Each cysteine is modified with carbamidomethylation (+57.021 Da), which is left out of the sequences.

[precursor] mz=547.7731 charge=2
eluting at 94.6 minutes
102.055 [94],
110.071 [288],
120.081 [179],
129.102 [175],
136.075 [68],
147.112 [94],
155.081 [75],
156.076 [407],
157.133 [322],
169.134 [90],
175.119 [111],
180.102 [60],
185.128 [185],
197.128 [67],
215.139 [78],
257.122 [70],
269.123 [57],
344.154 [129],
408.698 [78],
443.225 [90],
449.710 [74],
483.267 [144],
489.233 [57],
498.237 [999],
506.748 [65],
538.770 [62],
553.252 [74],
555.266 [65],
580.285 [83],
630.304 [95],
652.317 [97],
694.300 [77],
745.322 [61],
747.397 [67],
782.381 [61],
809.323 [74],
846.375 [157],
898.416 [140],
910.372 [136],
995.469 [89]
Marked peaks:
110.071	H immonium
120.081	F immonium
155.081	internal-PG
156.076	y1
169.134	a2
197.128	b2
257.122	y2
269.123	internal-PGN
344.154	y3
443.225	y4
449.710	y8++
489.233	y9-H2O++
498.237	y9++
538.770	prec-H2O++
553.252	internal-PGNFH
580.285	y5
652.317	b6
898.416	y8
995.469	y9
Candidate peptides:
* VPGNFHVSTH (prob. 99%)
Modifications: none | Calculated mass: 1093.5305 Da | Error: +1.1 ppm | Bonds covered: 7 of 9 | Precursor neutral mass: 1093.532 Da | Order not shown by the fragments: G3-F5

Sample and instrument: The sample comes from Homo sapiens. Experimental condition: fraction: 04. Method used for fragmentation: HCD.